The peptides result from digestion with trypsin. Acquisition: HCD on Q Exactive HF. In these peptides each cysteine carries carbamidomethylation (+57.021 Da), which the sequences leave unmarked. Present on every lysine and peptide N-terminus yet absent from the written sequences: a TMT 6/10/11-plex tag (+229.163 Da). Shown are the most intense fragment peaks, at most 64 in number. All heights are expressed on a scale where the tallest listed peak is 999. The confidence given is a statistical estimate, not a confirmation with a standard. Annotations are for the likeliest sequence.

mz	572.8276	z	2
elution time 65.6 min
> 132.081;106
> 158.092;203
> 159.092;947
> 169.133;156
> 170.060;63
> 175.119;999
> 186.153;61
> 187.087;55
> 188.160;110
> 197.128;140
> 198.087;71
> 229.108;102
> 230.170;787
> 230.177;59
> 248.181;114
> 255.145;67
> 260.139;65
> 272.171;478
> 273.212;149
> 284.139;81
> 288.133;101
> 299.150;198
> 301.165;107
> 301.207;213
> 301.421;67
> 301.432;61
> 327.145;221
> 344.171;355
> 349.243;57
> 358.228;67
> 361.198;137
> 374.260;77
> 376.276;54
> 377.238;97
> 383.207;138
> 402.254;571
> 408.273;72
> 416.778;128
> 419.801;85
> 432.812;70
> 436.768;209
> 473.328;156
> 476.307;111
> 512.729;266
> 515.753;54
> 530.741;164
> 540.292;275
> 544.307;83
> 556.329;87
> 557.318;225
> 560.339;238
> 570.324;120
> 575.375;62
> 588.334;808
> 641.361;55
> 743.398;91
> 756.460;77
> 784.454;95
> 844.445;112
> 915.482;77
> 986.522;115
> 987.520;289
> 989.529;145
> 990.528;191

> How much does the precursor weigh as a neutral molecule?
Taking the proton mass 1.00728 off the m/z and then multiplying by 2 gives 1143.641 Da.

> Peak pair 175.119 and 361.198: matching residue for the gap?
Measured gap 186.079 versus residue mass 186.079: a match to tryptophan (W).

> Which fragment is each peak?
y1-NH3 158.092, Imm-W 159.092, internal PV-CO 169.133, y1 175.119, internal PV 197.128, whole tag 230.170, internal TW-CO 260.139, a1 273.212, internal WP 284.139, internal TW 288.133, b1 301.207, y2-NH3 344.171, y2 361.198, a2 374.260, internal WPV 383.207, b2 402.254, y4-NH3 540.292, y4 557.318, a3 560.339, b3-H2O 570.324, b3 588.334, y5 743.398, a5 756.460, b5 784.454, y6 844.445

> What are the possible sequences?
ATWPVWR
Confidence: 0.98

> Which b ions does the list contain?
b1, b2, b3 and b5.

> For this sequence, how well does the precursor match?
The expected m/z is 572.8269, making the error +1.3 ppm.

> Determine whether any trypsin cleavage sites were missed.
Missed cleavages: none.

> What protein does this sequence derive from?
Unconventional myosin-Ie (Myo1e, E9Q634), residues 642 to 648.